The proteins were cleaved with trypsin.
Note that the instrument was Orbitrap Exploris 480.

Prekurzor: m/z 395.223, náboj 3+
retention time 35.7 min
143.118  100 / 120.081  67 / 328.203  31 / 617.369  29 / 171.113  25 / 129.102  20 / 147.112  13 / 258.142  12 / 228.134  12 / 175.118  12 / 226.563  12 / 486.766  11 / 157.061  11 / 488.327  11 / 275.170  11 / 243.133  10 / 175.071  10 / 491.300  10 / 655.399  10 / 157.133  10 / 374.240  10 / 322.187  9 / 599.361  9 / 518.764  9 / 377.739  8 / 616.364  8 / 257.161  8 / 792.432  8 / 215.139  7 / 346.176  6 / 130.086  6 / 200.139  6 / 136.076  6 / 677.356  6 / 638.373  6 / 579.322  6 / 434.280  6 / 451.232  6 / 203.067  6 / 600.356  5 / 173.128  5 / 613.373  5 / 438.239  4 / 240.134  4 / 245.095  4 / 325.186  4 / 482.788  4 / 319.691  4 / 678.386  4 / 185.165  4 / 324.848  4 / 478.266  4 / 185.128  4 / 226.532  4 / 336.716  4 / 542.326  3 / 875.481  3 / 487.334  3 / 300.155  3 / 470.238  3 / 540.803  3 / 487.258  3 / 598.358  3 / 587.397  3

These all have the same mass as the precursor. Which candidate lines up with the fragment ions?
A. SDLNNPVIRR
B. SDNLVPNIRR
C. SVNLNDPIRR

B. How many b and y ions match? 4 for A, 7 for B and 1 for C.

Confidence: very high
Peak annotations: 175.118 (y1), 655.399 (y5), 328.203 (y5^2), 377.739 (y6^2), 434.280 (y7^2), 491.300 (y8^2), 203.067 (b2), 638.373 (y5-NH3), 319.691 (y5-NH3^2), 482.788 (y8-NH3^2), 175.071 (a2)